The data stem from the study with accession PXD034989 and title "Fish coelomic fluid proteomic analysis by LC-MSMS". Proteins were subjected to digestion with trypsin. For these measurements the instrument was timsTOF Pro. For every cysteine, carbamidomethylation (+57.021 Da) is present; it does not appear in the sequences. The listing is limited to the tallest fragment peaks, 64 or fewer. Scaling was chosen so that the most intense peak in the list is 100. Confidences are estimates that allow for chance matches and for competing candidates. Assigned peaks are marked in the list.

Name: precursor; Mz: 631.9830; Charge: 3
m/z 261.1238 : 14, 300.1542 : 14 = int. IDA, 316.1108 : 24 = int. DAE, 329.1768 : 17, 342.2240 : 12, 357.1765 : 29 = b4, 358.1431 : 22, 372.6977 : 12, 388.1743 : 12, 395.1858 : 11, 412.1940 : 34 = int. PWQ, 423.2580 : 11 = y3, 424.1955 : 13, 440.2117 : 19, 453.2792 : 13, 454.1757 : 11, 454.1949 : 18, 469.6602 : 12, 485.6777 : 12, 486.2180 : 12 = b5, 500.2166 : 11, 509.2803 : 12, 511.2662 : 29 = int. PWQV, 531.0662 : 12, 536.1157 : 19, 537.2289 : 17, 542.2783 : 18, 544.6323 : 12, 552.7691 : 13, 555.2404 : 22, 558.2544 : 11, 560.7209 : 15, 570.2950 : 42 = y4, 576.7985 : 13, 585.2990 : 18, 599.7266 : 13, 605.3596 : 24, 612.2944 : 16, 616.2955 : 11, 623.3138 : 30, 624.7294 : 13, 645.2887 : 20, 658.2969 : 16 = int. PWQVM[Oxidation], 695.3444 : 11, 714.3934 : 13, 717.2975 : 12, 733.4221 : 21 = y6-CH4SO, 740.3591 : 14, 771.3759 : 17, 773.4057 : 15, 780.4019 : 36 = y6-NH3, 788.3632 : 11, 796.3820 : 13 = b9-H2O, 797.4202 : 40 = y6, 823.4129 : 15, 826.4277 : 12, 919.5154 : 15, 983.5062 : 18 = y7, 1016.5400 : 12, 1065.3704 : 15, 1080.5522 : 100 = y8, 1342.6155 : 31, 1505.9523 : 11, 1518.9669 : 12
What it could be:
#1 GIDAEVASAPWQVM[Oxidation]LYK, 0.99
Error: -3.7 ppm
Intensity explained: 37%
Backbone bonds with an ion: 7 of 16
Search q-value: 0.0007